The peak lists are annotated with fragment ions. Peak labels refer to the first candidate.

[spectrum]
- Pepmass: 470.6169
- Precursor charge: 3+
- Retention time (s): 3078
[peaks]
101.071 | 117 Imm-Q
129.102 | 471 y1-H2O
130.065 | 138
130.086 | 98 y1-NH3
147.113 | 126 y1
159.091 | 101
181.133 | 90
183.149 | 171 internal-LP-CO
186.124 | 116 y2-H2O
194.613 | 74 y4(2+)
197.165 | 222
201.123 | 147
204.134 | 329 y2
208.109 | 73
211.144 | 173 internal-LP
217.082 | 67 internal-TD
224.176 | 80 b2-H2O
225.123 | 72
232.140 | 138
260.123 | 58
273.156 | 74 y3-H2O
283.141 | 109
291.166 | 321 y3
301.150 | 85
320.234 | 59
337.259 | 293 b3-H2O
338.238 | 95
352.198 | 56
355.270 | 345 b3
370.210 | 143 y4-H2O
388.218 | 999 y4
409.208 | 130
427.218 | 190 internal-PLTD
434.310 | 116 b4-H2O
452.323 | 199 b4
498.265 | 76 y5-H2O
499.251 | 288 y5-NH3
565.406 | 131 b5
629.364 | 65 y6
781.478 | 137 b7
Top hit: KLLPLTDLQPSGK - 0.99
PTMs: none
Molecular formula: C64H112N16O19
Matched intensity: 77%
Backbone bonds with an ion: 8 of 12
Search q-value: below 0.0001
Source protein: ATP synthase gamma chain (atpG, A0A0B6ARG1)

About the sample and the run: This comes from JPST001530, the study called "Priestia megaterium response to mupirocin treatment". The sample was sourced from Priestia megaterium NBRC 15308 = ATCC 14581. Conditions of this sample: strain: NBRC 15308 (ATCC 14581). Proteolysis was carried out with trypsin. What were the spectra measured on? Q Exactive.